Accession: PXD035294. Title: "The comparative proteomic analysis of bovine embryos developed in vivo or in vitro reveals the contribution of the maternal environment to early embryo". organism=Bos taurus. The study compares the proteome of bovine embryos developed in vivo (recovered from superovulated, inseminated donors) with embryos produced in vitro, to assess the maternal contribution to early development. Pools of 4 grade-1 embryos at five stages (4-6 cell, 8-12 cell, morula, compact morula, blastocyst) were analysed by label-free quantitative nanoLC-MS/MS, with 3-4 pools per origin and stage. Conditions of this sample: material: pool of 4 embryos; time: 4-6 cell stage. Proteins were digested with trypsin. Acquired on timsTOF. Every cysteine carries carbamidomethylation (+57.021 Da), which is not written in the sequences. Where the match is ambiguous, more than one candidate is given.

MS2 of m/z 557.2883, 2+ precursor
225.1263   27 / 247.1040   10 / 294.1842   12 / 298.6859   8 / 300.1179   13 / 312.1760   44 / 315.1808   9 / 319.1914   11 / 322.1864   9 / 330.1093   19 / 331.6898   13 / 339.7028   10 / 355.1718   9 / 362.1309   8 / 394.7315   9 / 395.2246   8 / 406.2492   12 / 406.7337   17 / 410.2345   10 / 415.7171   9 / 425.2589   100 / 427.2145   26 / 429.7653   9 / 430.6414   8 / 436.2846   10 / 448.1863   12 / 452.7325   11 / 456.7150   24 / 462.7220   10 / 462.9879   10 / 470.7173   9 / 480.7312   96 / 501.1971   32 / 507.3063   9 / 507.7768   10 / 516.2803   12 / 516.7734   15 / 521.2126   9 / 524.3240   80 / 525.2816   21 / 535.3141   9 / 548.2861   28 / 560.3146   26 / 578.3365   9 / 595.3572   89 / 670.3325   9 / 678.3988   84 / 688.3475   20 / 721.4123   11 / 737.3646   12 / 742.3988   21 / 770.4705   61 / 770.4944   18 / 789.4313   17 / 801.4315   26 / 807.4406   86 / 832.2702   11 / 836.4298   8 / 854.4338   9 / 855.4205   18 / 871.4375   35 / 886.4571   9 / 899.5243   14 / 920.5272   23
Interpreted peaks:
- 312.18: y2
- 425.26: y3
- 427.21: y7-H2O^2
- 501.20: b4-H2O
- 507.31: y4-NH3
- 524.32: y4
- 548.29: parent-H2O^2
- 578.34: y5-NH3
- 595.36: y5
- 678.40: y6-CH4SO
- 742.40: y6
- 807.44: y7-CH4SO
- 871.44: y7
- 920.53: y8-CH4SO
What it could be:
* ELEM[Oxidation]AVLHR, 0.99
Mods: oxidation on M4
Elemental formula: C47H80N14O15S
Share of listed intensity explained: 46%
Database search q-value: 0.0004
Protein: UDP-glucose ceramide glucosyltransferase-like 1 (UGGT2, A0AAA9RVW3)
Species: Bos taurus
Measured neutral mass: 1112.562 Da
Order not shown by the fragments: E1-L2, H8-R9